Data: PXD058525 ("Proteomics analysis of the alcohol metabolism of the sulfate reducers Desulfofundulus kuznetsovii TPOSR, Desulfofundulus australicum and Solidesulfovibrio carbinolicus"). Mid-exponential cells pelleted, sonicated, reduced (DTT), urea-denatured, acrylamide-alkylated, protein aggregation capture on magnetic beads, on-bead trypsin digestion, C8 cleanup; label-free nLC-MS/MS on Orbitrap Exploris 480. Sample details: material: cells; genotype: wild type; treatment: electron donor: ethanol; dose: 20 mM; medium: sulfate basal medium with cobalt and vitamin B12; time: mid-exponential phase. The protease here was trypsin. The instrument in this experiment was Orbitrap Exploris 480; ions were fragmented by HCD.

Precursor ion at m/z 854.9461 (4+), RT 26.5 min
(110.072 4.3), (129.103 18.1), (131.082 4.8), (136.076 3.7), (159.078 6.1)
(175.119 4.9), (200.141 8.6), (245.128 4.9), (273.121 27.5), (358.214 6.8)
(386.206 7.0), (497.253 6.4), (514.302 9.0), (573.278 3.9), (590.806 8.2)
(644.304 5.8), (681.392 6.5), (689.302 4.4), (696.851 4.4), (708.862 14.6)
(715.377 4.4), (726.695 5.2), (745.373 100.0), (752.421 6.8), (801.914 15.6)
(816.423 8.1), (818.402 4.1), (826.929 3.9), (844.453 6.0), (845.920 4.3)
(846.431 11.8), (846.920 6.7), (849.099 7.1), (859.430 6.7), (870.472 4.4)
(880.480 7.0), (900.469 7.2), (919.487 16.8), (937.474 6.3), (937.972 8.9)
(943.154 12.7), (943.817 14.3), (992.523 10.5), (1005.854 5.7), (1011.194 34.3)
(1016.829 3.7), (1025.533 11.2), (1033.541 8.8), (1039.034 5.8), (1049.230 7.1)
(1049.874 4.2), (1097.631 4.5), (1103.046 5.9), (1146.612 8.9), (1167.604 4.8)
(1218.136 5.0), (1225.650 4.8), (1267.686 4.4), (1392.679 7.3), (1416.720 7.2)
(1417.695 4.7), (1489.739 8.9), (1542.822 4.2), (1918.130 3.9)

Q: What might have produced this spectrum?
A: SANIGFAGPGVIKETTGVDIPPDYHQAHNALAR
Certainty: 99%

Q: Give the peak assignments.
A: 745.373: y13++; 1011.194: y29+++; 273.121: b3; 919.487: y26+++; 801.914: y14++; 943.154: y27+++; 846.431: b25+++; 1489.739: y13; 937.972: y17++ 13C; 590.806: y10++; 1392.679: y12; 900.469: y25+++; 880.480: y8; 386.206: b4; 752.421: y7; 859.430: y15++; 497.253: y13+++; 937.474: y17++; 159.078: b2; 1103.046: y20++; 644.304: b7-NH3; 175.119: y1; 245.128: a3; 131.082: a2; 696.851: y12++; 110.072: immonium H; 136.076: immonium Y